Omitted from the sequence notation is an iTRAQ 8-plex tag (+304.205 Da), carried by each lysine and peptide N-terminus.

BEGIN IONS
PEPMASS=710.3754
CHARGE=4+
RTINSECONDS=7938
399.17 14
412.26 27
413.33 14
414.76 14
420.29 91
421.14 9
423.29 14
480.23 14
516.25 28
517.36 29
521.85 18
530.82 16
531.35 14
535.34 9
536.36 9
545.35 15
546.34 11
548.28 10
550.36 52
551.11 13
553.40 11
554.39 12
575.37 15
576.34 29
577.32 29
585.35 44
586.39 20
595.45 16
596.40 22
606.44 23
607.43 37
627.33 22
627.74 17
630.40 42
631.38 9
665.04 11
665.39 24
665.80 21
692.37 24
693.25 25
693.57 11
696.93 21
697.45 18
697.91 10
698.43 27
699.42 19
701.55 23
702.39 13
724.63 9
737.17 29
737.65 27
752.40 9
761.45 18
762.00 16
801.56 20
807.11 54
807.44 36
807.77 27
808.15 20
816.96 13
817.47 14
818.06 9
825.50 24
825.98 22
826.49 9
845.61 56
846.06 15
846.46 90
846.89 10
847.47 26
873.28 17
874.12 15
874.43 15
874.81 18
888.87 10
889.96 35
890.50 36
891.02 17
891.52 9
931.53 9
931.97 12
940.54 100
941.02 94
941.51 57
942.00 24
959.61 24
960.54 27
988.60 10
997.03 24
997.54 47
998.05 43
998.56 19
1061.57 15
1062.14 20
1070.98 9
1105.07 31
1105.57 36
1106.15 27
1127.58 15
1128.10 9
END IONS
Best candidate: DPLSEITEQEKDFLWSHR (0.99)
Monoisotopic mass: 2837.4809 Da; Precursor mass error: -3.0 ppm; Share of listed intensity explained: 29%; Cleavages seen: 14 of 17; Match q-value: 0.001; Species: Mus musculus; Order taken from the database: E10-K11, S16-R18
Explained peaks:
| m/z | ion |
|---|---|
| 399.17 | y3 |
| 420.29 | b1 |
| 421.14 | b1 iso1 |
| 517.36 | b2 |
| 585.35 | y4 |
| 586.39 | y4 iso1 |
| 630.40 | b3 |
| 631.38 | b3 iso1 |
| 698.43 | y5 |
| 761.45 | y9(2+) |
| 807.11 | y17(3+) |
| 825.50 | y10(2+) |
| 845.61 | y6 |
| 846.46 | b5 |
| 889.96 | y11(2+) |
| 959.61 | b6 |
| 960.54 | y7 |
| 997.03 | y13(2+) |
| 1061.57 | y14(2+) |
| 1105.07 | y15(2+) |

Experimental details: Taxonomy: Mus musculus. The study asks which proteins bind neuronal PI3K in response to astrocyte-secreted signals. Sample details: strain: Ht22; material: cells; extract: PI3K p85 immunoprecipitate; mixed channels: astrocyte conditioned media x3, cell-free media x3, blocking-peptide negative control. The protease here was trypsin. The spectra come from Orbitrap Fusion, and fragmentation was by CID. MS2 resolution: low (0.5 m/z tolerance).